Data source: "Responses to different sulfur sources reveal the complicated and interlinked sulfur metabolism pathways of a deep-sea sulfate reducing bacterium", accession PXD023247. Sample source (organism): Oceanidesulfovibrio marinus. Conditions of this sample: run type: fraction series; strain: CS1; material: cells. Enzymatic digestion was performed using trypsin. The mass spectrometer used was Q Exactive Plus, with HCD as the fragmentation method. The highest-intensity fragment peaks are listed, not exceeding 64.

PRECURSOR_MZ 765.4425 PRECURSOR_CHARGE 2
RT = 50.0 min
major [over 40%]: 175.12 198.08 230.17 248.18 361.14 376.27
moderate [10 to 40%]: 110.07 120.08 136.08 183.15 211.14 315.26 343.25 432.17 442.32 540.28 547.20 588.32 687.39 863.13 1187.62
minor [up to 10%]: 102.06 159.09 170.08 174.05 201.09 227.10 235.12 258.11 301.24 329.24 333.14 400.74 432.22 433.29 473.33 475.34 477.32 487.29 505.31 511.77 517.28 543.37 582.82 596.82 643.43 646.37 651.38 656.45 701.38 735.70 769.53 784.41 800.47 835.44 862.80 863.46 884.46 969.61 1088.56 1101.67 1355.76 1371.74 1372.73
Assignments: 175.12 (y_1+); 432.22 (y_4+); 1088.56 (y_10+); 1187.62 (y_11+); 343.25 (b_1+); 442.32 (b_2+); 543.37 (b_3+); 656.45 (b_4+); 769.53 (b_5+); 969.61 (b_7+); 1355.76 (b_11+); 315.26 (a_1+); 102.06 (immonium E); 230.17 (cleaved tag)
Sequences that fit:
#1 (tmt)-LVTILAEEAADR - 99%
PTMs: a TMT 6/10/11-plex tag on the N-terminus
Precursor mass error: +2.7 ppm
Matched intensity: 24%
Bond coverage: 8 of 11
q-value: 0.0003
Measured neutral mass: 1528.870 Da